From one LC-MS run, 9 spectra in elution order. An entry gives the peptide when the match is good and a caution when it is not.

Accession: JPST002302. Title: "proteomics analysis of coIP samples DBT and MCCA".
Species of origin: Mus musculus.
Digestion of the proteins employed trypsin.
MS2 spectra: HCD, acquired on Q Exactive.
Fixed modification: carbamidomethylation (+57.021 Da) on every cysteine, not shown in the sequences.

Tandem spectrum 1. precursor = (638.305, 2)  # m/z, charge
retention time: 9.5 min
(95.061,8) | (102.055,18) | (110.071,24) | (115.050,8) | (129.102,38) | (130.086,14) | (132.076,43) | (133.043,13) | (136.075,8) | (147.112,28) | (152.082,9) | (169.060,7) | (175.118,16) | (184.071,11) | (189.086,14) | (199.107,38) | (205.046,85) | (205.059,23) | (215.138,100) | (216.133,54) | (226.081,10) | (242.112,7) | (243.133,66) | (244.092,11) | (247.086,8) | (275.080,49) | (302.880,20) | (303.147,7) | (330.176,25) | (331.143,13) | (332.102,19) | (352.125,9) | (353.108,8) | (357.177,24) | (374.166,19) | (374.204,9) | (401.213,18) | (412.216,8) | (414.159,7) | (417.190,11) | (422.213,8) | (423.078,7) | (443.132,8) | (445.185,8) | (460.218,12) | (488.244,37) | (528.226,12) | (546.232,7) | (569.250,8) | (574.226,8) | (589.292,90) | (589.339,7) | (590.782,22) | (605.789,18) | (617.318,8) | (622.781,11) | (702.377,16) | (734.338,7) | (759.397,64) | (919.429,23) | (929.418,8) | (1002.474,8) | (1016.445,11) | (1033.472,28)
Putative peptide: unassigned

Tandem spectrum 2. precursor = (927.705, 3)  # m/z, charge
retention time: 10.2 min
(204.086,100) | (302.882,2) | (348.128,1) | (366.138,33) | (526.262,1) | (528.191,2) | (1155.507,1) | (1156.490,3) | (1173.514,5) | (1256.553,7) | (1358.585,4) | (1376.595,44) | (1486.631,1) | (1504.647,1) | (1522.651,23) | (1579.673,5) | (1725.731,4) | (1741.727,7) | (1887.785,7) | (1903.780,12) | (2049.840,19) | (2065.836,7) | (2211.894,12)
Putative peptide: unidentified

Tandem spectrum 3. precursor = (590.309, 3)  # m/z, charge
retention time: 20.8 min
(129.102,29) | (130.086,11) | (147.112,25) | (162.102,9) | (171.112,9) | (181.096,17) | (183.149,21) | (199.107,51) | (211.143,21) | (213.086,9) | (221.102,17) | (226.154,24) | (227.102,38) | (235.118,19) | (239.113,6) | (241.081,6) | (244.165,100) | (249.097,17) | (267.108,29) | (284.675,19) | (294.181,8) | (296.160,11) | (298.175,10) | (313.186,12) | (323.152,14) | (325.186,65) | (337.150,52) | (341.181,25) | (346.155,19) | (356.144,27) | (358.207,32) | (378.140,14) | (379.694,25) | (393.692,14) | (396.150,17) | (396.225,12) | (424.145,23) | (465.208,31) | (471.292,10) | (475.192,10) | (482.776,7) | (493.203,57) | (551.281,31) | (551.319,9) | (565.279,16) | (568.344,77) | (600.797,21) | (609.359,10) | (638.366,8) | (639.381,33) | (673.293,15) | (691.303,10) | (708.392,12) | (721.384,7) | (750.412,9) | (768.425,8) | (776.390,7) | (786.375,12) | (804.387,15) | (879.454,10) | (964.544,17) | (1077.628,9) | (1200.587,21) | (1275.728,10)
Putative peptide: unidentified

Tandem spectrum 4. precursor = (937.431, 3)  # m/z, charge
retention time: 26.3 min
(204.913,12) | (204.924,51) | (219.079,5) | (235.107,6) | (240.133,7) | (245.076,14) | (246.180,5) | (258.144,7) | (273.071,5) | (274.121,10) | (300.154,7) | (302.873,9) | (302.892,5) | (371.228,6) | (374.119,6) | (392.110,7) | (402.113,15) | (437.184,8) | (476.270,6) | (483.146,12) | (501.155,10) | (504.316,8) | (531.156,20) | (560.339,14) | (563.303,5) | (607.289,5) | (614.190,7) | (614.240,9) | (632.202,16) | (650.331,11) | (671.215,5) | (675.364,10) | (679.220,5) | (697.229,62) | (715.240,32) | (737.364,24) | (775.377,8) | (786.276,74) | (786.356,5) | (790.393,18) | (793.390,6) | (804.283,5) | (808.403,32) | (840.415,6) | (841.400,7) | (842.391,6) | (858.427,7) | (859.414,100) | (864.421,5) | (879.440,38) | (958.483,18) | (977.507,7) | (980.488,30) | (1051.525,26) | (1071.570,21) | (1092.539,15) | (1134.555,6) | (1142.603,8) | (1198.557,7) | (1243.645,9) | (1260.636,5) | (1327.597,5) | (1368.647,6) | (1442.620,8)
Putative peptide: no peptide assigned
A peptide near this m/z would explain some peaks: EKLCYVALDFENEM[+15.9949]ATAASSSSLEK, 3+, precursor 937.10. Ions: 258.144 = b2+, 371.228 = b3+, 476.270 = y4+, 563.303 = y5+, 650.331 = y6+, 737.364 = y7+, 793.390 = b6+, 808.403 = y8+, 879.440 = y9+, 977.507 = b8+, 980.488 = y10+, 1051.525 = y11+, 1092.539 = b9+, 1198.557 = y12+, 1327.597 = y13+, 1368.647 = b11+

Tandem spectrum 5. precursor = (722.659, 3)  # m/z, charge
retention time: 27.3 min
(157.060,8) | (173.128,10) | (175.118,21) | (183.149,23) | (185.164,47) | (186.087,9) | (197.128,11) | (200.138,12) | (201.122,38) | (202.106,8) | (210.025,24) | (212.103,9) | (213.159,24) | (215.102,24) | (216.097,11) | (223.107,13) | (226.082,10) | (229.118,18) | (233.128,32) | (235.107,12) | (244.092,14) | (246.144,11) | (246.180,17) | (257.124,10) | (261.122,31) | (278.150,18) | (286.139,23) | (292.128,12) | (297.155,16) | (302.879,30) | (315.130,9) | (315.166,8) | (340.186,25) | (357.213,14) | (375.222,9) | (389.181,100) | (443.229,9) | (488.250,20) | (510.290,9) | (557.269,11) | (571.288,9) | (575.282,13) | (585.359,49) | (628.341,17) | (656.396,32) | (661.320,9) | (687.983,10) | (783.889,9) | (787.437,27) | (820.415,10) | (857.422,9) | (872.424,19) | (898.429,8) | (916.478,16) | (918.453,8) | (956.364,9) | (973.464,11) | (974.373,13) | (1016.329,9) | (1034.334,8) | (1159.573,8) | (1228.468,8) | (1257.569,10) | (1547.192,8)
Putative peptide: no reliable match

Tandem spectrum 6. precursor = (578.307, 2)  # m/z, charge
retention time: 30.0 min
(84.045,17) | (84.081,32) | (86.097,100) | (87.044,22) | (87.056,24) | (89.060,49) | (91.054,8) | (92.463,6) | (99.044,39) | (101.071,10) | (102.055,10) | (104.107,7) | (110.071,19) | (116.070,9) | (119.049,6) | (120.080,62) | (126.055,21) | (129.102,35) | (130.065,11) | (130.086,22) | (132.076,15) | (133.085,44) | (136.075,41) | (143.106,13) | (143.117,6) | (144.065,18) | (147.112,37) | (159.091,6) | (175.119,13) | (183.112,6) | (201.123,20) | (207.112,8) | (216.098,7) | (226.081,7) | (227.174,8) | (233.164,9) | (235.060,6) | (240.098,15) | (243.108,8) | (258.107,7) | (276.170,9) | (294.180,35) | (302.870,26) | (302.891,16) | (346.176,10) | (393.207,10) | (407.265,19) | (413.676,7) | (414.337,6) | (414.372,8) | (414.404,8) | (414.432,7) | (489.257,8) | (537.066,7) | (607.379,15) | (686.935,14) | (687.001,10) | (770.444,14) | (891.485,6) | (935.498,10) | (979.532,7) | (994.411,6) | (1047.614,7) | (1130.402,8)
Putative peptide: [+42.0106]-TNQYSILFK - probable
Protein: Superkiller complex protein 8 (Skic8, Q9ERF3)
What each peak is: 84.045 = imm(Q-NH3), 84.081 = imm(K-NH3), 86.097 = imm(L/I), 87.056 = imm(N), 101.071 = imm(Q), 116.070 = a1+, 120.080 = imm(F), 129.102 = y1-H2O+, 130.086 = y1-NH3+, 136.075 = imm(Y), 144.065 = b1+, 147.112 = y1+, 240.098 = b2-H2O+, 258.107 = b2+, 276.170 = y2-H2O+, 294.180 = y2+, 407.265 = y3+, 607.379 = y5+, 770.444 = y6+

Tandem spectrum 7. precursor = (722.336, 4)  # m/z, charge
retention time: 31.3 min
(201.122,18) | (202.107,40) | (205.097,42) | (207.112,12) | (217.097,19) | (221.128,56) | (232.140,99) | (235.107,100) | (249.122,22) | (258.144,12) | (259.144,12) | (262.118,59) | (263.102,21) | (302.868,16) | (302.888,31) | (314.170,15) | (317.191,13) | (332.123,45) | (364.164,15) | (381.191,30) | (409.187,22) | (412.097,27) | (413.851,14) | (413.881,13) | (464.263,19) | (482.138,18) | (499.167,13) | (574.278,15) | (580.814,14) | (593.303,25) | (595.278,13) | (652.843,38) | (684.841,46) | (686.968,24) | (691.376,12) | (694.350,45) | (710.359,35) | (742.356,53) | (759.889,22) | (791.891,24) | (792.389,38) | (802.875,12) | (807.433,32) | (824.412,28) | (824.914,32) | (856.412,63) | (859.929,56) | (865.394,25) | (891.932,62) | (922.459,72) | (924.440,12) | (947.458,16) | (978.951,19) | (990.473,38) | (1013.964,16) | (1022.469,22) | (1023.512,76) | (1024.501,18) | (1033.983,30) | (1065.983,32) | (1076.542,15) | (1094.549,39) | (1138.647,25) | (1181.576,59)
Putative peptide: not identified
A peptide near this m/z would explain some peaks: DFSATDLTEFAAR, 2+, precursor 722.34. Ions: 263.102 = b2+, 317.191 = y3+, 464.263 = y4+, 593.303 = y5+, 694.350 = y6+, 807.433 = y7+, 922.459 = y8+, 1023.512 = y9+, 1094.549 = y10+, 1181.576 = y11+

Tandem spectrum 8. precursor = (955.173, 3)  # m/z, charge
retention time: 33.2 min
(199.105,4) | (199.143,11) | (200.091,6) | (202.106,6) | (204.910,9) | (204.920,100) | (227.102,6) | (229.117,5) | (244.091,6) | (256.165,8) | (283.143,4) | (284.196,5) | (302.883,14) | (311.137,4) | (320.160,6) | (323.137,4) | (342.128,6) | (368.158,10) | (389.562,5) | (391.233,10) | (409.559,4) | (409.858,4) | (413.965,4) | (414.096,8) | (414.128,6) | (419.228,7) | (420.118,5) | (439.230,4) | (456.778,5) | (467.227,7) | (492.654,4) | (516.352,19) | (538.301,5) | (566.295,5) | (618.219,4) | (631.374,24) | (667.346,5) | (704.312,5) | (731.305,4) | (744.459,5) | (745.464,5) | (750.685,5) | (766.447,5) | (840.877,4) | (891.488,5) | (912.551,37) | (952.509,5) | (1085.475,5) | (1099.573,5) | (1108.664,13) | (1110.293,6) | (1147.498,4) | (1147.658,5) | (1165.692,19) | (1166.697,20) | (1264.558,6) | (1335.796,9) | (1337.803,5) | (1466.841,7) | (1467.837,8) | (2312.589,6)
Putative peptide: none found

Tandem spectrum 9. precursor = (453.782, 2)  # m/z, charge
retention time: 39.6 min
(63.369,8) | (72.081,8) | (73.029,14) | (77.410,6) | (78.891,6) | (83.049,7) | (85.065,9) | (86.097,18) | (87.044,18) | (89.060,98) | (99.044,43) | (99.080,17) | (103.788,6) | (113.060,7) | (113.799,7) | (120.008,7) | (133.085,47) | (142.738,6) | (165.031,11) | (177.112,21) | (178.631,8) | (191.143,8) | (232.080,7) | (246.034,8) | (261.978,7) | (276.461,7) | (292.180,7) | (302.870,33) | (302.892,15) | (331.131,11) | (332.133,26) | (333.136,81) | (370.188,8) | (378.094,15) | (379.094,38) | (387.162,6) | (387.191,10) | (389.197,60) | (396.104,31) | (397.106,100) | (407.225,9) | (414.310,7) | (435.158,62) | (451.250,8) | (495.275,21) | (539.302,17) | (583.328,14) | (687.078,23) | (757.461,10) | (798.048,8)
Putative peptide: not identified